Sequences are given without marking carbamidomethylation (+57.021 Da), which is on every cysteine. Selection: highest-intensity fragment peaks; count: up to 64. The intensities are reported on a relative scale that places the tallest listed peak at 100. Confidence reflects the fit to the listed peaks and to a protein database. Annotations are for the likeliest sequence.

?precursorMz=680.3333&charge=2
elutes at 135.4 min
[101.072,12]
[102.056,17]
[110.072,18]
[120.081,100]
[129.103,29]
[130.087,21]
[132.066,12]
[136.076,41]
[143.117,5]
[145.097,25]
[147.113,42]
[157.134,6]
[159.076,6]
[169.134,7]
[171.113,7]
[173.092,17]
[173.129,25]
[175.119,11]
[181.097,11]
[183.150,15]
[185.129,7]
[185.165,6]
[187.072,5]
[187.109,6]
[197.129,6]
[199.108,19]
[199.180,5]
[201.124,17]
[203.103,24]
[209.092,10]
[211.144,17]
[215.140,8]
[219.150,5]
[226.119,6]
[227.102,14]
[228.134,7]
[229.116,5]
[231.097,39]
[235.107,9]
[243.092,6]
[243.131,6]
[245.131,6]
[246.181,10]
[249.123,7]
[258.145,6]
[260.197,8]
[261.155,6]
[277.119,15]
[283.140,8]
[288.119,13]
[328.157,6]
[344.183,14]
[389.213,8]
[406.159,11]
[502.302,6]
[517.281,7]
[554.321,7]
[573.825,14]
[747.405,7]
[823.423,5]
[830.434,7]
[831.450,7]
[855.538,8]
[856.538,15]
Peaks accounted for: 120.081: imm F, 129.103: y1-H2O, 130.087: y1-NH3, 136.076: imm Y, 145.097: a2, 147.113: y1, 173.092: b2, 260.197: y2, 288.119: b3
Candidate: TADFSGYW[+15.9949]GVLK - 0.30

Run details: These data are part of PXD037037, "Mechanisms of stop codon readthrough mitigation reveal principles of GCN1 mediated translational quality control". Species in the dataset: Caenorhabditis elegans and Homo sapiens. Protease used: trypsin. MS2 spectra: HCD, acquired on Q Exactive HF.